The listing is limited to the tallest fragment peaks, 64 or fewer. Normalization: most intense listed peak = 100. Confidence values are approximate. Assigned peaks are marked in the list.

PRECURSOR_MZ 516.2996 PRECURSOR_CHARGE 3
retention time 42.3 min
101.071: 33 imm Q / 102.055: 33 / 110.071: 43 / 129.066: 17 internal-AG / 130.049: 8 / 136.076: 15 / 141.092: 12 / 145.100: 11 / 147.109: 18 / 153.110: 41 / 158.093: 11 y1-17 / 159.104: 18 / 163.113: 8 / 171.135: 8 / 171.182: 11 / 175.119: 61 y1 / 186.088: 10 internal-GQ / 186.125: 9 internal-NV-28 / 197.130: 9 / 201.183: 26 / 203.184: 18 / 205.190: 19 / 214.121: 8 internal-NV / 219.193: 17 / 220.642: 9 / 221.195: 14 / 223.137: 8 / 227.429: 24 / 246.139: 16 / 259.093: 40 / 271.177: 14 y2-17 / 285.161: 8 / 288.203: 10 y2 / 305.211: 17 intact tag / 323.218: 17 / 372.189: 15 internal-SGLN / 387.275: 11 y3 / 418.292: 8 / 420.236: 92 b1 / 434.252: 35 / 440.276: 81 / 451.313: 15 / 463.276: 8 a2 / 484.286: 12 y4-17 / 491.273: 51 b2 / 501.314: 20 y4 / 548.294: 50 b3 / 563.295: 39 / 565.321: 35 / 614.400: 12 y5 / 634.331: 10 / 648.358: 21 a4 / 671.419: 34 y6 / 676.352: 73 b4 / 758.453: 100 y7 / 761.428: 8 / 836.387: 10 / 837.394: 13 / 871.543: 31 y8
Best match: [+304.2054]-DAGQISGLNVLR
Probability: 0.99
Close rivals: none in contention
Modified residues: an iTRAQ 8-plex tag on the N-terminus; Chemical formula: C59[13C]7H115N20[15N]O21; Cleavages seen: 11 of 11; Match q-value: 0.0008; Measured neutral mass: 1545.877 Da

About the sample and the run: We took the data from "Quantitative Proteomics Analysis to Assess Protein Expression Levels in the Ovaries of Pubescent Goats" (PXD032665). The sample material stems from Capra hircus. Sample conditions: strain: Anhui white goat; material: ovary; itraq mix: prepubertal and pubertal ovaries. Proteins were cut into peptides with trypsin. Source instrument: Q Exactive HF.